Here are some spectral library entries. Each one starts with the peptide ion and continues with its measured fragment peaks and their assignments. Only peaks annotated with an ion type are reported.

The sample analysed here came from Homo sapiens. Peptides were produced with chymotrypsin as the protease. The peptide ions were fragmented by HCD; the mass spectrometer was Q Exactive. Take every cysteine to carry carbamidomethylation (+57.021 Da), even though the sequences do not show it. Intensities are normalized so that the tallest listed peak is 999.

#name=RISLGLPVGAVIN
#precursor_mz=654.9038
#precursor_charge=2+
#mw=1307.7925
|mz|Abundance|label|
|---|---|---|
|133.061|322|y1|
|228.134|401|y2-H2O|
|229.118|112|y2-NH3|
|246.145|493|y2|
|254.149|168|int. PVG|
|325.186|112|int. PVGA|
|369.237|198|b7++|
|418.771|85|b8++|
|424.254|96|int. PVGAV|
|447.281|504|b9++|
|482.800|321|b10++|
|612.419|157|a6|
|640.413|645|b6|
|669.394|107|y7|
|808.540|82|a8|
|836.533|178|b8|
|893.557|287|b9|
|936.603|107|a10|
|964.593|943|b10|
|1035.666|505|a11|
|1063.664|999|b11|
|1148.756|77|a12|
|1176.751|87|b12|
How sure: confident, 99%

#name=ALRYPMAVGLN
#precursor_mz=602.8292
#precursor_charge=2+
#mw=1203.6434
|mz|Abundance|label|
|---|---|---|
|129.102|29|int. VG-CO|
|133.061|940|y1|
|136.076|42|imm. Y|
|143.118|149|int. AV-CO|
|157.097|23|int. VG|
|157.133|28|a2|
|171.113|150|int. AV|
|201.105|15|int. PM-CO|
|228.133|28|y2-H2O|
|229.098|15|int. PM|
|229.119|48|y2-NH3|
|246.145|169|y2|
|270.180|40|int. VGL|
|286.139|29|y3-NH3|
|300.137|25|int. PMA|
|303.167|78|y3|
|341.229|93|b3|
|366.696|36|b6++|
|385.207|21|y4-NH3|
|399.204|17|int. PMAV|
|402.214|98|b7++|
|451.748|22|b8++|
|476.297|18|a4|
|480.261|85|b9++|
|504.292|53|b4|
|593.825|16|parent-H2O++|
|594.325|16|parent-H2O++ M+1|
|704.390|40|a6|
|732.385|151|b6|
|775.428|148|a7|
|803.423|503|b7|
|874.496|359|a8|
|902.492|364|b8|
|931.516|101|a9|
|959.513|999|b9|
|1020.526|22|y9|
|1044.601|276|a10|
|1072.596|197|b10|
How sure: confident, 99%